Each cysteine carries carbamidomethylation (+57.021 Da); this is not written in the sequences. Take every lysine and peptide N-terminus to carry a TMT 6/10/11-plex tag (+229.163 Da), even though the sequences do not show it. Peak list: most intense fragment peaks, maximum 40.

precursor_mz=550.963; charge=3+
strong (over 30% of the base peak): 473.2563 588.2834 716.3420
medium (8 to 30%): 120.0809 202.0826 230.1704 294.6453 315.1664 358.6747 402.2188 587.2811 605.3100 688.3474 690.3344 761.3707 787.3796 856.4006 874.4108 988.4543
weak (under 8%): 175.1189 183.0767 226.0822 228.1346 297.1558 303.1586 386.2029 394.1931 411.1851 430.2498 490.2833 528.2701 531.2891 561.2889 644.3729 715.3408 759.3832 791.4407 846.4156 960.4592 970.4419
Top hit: AEMEAVFLENLR
How sure: 90%
Formula: C70[13C]4H120N17[15N]O22S
Calculated monoisotopic mass: 1649.8650 Da
Matched intensity: 14%
Bond coverage: 8 of 11
Species: Homo sapiens
Observed mass: 1649.867 Da
Annotated peaks: 175.1189 [y1]; 531.2891 [y4]; 644.3729 [y5]; 791.4407 [y6]; 430.2498 [b2]; 561.2889 [b3]; 690.3344 [b4]; 761.3707 [b5]; 120.0809 [imm F]; 230.1704 [cleaved tag]

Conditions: The material is from Homo sapiens. Conditions of this sample: strain: HEK293; material: cell lysate; treatment: anti-myc co-immunoprecipitation (PMP22 bait); extract: anti-myc immunoprecipitate; method: TMT 6-plex, MudPIT LC-MS/MS. Digested with trypsin. Fragmentation mode: HCD.